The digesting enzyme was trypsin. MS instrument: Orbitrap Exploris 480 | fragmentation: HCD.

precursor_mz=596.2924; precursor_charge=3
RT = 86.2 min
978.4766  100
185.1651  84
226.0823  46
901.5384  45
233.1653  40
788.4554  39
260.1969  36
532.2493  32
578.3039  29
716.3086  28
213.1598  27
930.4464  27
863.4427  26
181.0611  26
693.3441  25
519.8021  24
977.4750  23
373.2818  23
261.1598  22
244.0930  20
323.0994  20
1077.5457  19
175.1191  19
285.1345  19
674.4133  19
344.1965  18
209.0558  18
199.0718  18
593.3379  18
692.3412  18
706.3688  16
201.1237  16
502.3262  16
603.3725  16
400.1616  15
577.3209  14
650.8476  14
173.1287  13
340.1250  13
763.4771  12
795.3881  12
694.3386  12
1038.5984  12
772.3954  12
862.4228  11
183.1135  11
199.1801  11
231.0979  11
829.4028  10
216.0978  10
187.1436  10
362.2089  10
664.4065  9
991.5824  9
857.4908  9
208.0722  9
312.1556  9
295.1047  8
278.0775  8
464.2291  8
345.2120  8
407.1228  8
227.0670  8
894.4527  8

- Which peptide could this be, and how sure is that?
  1) ENNEDFHLNATELLK (0.99)

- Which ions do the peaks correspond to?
  y3^2 (187.1436) | a2 (216.0978) | b2-H2O (226.0823) | b2-NH3 (227.0670) | b2 (244.0930) | y2 (260.1969) | b3-H2O (340.1250) | y3 (373.2818) | int DFH (400.1616) | y4 (502.3262) | y9^2 (519.8021) | y10^2 (593.3379) | y5 (603.3725) | y11^2 (650.8476) | y6 (674.4133) | y12-H2O^2 (706.3688) | y13^2 (772.3954) | y7 (788.4554) | y14^2 (829.4028) | y8 (901.5384) | y9 (1038.5984)

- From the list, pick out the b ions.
  b2.

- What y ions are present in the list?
  y2, y3, y4, y5, y6, y7, y8, y9, y10, y11, y13 and y14.